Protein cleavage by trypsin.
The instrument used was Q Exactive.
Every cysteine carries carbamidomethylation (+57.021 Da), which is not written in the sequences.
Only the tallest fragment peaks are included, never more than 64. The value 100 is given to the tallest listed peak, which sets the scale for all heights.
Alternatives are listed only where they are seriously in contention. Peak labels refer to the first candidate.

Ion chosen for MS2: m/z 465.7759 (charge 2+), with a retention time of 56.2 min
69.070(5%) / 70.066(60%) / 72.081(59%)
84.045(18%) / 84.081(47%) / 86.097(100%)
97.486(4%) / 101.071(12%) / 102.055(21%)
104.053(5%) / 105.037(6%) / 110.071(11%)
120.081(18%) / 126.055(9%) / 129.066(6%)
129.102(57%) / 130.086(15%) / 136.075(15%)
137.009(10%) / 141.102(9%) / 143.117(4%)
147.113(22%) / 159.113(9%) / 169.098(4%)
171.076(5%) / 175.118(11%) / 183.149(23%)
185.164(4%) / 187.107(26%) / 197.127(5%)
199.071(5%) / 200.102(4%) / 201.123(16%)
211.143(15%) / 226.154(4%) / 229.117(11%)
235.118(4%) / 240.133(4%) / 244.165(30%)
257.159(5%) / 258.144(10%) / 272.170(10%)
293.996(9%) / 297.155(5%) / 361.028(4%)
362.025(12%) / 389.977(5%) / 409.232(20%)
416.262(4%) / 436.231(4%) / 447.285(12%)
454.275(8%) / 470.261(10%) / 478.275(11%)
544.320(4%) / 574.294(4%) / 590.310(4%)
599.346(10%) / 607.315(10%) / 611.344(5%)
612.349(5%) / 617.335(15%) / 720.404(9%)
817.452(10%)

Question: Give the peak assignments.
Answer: {"147.113": "y1", "244.165": "y2", "478.275": "y4", "607.315": "y5", "720.404": "y6", "817.452": "y7", "409.232": "y7 2+", "211.143": "b2", "129.102": "y1-H2O", "130.086": "y1-NH3", "226.154": "y2-H2O", "183.149": "a2", "574.294": "internal-PIEPH", "70.066": "imm(P)", "84.045": "imm(E-H2O)", "84.081": "imm(K-NH3)", "86.097": "imm(L/I)", "102.055": "imm(E)", "110.071": "imm(H)"}

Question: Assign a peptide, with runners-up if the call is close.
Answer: IPIEPHPK, probability 0.99

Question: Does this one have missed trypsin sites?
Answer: None were missed.

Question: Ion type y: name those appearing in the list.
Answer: y1, y2, y4, y5, y6 and y7.

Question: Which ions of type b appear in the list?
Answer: b2.